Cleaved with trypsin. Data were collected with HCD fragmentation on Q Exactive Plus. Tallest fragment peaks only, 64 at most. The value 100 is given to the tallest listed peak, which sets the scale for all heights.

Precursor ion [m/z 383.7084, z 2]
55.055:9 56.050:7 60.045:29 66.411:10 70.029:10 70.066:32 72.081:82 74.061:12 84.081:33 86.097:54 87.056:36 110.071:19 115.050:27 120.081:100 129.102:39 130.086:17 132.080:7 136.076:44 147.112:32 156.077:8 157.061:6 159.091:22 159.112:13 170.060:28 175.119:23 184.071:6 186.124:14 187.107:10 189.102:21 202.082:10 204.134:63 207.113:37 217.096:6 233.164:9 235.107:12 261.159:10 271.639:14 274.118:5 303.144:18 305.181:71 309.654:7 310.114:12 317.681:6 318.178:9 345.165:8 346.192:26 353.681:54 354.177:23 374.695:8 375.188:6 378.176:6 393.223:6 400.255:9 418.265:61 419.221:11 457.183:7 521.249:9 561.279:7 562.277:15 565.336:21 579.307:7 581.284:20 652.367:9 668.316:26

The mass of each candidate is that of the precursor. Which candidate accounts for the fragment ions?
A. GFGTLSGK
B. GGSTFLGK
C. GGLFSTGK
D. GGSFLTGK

Result: D, GGSFLTGK. The matched b and y ions number 2 for A, 6 for B, 5 for C and 8 for D.

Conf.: very high
Explained peaks: 60.045 = immonium S; 74.061 = immonium T; 84.081 = immonium K-NH3; 86.097 = immonium L/I; 87.056 = a2; 115.050 = b2; 120.081 = immonium F; 129.102 = y1-H2O; 130.086 = y1-NH3; 147.112 = y1; 184.071 = b3-H2O; 186.124 = y2-H2O; 187.107 = y2-NH3; 202.082 = b3; 204.134 = y2; 207.113 = internal SF-CO; 217.096 = internal SF-H2O; 233.164 = internal FL-CO; 235.107 = internal SF; 261.159 = internal FL; 305.181 = y3; 317.681 = y6-H2O++; 346.192 = y7-H2O++; 400.255 = y4-H2O; 418.265 = y4; 565.336 = y5; 652.367 = y6
Likely co-fragmented peptide: GDHFLYTNGK, 3+, precursor 384.52. Ions: 310.114 = b3; 318.178 = y3; 419.221 = y4; 457.183 = b4